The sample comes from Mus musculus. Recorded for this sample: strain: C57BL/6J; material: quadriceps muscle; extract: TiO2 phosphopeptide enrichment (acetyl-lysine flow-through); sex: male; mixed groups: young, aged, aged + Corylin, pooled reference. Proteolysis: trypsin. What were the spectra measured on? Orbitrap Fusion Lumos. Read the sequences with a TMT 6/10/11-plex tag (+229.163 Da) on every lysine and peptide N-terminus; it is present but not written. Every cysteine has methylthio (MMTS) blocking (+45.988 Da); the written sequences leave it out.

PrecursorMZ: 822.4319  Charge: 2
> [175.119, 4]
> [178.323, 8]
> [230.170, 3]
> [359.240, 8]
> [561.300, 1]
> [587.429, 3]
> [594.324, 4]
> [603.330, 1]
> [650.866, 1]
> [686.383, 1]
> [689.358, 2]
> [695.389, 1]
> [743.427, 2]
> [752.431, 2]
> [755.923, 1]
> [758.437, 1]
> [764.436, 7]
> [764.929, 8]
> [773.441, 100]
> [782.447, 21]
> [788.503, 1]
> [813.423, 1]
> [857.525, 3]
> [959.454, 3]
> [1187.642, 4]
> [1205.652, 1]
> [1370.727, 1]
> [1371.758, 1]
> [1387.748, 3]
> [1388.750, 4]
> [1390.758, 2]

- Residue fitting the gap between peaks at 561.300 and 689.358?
  Difference 128.058, in line with glutamine (Q) (residue mass 128.059).

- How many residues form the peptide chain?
  A total of 10 residues.

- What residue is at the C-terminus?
  It is arginine (R).

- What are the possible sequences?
  KSNS[+79.9663]QSDLAR
Reliability: 95%

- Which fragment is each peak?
  - 175.119: y1
- 230.170: cleaved tag
- 359.240: y3
- 561.300: y5
- 587.429: b1
- 594.324: b7-H3PO4^2
- 650.866: b8-H3PO4^2
- 686.383: b9-H3PO4^2
- 689.358: y6
- 773.441: p-H3PO4^2
- 788.503: b3
- 813.423: p-H2O^2
- 857.525: b4-H3PO4
- 959.454: y9-H3PO4
- 1187.642: b7-H3PO4
- 1371.758: b9-H3PO4

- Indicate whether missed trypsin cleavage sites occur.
  1 missed, following K1.

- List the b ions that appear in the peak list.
  b1 and b3.